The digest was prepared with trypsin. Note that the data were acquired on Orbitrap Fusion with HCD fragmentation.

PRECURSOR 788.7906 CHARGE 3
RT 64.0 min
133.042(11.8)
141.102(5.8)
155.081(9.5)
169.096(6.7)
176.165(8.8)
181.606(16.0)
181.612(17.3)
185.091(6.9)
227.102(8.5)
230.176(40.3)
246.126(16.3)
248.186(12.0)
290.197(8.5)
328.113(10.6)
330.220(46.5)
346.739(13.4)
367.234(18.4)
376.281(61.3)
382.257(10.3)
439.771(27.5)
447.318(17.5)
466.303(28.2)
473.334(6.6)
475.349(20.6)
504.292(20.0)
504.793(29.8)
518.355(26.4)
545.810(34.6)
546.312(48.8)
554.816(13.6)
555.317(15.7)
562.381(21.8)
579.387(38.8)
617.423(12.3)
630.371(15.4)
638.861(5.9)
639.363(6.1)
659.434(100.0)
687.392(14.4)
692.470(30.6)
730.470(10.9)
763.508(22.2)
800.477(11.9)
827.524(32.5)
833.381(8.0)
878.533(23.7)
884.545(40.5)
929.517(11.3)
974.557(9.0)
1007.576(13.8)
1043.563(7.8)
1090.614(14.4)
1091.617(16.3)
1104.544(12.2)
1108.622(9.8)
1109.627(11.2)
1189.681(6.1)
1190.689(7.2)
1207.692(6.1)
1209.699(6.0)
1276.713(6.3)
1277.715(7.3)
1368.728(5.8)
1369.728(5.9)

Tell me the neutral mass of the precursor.
The neutral mass is 2363.350 Da, from (m/z − 1.00728) × 3.

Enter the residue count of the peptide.
Length: 18 residues.

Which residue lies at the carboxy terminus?
Lysine, written K.

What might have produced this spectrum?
{"[+229.1629]-HVLLADETVC[+57.0215]IGPAPSVK[+229.1629]": "almost certain, 99%"}

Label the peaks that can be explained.
376.281: y1 +K[+229.1629]
475.349: y2 +V
562.381: y3 +S
659.434: y4 +P
330.220: y4(2+)
730.470: y5 +A
827.524: y6 +P
884.545: y7 +G
367.234: b1 +[+229.1629]-H
466.303: b2 +V
579.387: b3 +L
290.197: b3(2+)
692.470: b4 +L
346.739: b4(2+)
763.508: b5 +A
382.257: b5(2+)
878.533: b6 +D
439.771: b6(2+)
1007.576: b7 +E
504.292: b7(2+)
1108.622: b8 +T
554.816: b8(2+)
1207.692: b9 +V
1090.614: b8-H2O
545.810: b8-H2O(2+)
1189.681: b9-H2O
141.102: internal PA-CO
155.081: internal GP
169.096: internal PA
185.091: internal PS
133.042: imm. C(cam)
555.317: b8(2+) iso1
1091.617: b8-H2O iso1
1109.627: b8 iso1
1190.689: b9-H2O iso1

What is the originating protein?
Biotin carboxylase (accC, Q8X9B6), residues 41 to 58.

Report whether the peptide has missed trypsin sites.
No missed sites.

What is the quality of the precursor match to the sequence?
Computed m/z 788.7836, giving +8.9 ppm error.

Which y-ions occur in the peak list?
y1, y2, y3, y4, y5, y6 and y7.